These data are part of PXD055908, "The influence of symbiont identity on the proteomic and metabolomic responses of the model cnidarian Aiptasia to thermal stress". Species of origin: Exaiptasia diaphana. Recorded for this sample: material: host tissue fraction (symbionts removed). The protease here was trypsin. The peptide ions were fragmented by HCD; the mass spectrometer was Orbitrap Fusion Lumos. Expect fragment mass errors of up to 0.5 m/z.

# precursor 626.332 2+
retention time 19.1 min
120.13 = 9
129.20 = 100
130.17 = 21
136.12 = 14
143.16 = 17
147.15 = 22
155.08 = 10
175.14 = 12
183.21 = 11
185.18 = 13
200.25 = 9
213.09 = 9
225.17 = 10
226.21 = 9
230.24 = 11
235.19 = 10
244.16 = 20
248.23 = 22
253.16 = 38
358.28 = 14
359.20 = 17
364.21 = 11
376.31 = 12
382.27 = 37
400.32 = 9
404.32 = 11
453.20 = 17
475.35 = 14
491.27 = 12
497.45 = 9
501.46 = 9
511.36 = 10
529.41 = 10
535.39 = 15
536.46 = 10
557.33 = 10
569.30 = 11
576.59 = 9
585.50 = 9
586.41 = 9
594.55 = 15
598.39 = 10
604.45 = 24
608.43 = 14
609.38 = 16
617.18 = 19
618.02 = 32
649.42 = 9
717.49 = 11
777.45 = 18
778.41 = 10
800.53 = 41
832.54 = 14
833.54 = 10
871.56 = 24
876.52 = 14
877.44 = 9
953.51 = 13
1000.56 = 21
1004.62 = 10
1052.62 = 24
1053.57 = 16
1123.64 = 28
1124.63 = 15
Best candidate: KAGYDIEVQTK 99%
Calculated mass: 1250.6507 Da; Bond coverage: 9 of 10; Protein: Band 7 domain-containing protein (A0A913XN71); Residues: 222-232; Species: Exaiptasia diaphana; Observed mass: 1250.649 Da; Order taken from the database: G3-Y4
Interpreted peaks: 129.20 is y1-H2O+ | 136.12 is imm(Y) | 147.15 is y1+ | 183.21 is b2-NH3+ | 200.25 is b2+ | 230.24 is y2-H2O+ | 248.23 is y2+ | 358.28 is y3-H2O+ | 359.20 is y6++ or y3-NH3+ | 376.31 is y3+ | 475.35 is y4+ | 535.39 is b5+ | 586.41 is y5-H2O+ | 604.45 is y5+ | 717.49 is y6+ | 777.45 is b7+ | 778.41 is b7+ 13C | 832.54 is y7+ | 876.52 is b8+ | 877.44 is b8+ 13C | 1004.62 is b9+ | 1052.62 is y9+ | 1053.57 is y9+ 13C | 1123.64 is y10+ | 1124.63 is y10+ 13C